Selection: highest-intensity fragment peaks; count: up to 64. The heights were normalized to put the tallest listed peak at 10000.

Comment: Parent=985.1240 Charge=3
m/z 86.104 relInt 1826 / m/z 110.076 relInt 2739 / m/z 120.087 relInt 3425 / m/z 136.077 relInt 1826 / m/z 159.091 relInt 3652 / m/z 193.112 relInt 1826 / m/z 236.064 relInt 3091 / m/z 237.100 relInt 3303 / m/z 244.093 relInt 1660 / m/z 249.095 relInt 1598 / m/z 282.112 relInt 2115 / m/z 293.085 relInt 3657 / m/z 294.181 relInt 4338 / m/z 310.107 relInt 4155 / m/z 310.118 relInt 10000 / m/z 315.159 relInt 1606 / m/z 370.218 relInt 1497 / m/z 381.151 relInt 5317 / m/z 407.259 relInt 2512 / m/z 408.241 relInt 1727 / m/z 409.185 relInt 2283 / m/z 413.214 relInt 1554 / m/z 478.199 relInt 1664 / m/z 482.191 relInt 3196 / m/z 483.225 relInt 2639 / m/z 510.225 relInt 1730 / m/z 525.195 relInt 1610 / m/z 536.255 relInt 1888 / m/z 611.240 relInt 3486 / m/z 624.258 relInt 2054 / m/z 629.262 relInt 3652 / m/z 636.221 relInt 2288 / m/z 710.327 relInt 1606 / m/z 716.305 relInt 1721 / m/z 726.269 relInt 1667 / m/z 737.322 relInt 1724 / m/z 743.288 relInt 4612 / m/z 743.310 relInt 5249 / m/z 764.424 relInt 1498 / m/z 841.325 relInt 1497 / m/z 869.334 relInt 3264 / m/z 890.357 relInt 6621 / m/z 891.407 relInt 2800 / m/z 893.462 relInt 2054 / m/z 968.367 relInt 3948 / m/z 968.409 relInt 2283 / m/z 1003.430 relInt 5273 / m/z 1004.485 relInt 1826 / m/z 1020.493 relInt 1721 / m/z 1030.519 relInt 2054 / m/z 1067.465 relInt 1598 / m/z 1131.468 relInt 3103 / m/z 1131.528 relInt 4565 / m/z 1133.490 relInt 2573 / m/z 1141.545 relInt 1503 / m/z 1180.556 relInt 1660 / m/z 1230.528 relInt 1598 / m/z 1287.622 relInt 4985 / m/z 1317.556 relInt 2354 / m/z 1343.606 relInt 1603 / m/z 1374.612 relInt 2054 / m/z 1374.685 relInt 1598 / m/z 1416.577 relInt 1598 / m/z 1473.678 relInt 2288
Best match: (cam)-DHATFNFLQWYVSEQHEEEVLFK 55%; or DH(cam)ATFNFLQWYVSEQHEEEVLFK 15%
Measured neutral mass: 2952.350 Da
Matched peaks under the best match: Y immonium (136.077), W immonium (159.091), y2 (294.181), b2 (310.118), b3 (381.151), y3 (407.259), int. FNF (409.185), b4 (482.191), int. HEEE (525.195), b5 (629.262), b6 (743.310), y6 (764.424), y7 (893.462), y8 (1030.519), b9 (1131.528), y9-17 (1141.545), y10 (1287.622)

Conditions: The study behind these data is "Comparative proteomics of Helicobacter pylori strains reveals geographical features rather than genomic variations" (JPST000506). Sample details: organism: Helicobacter pylori. The peptides come from proteins digested with trypsin.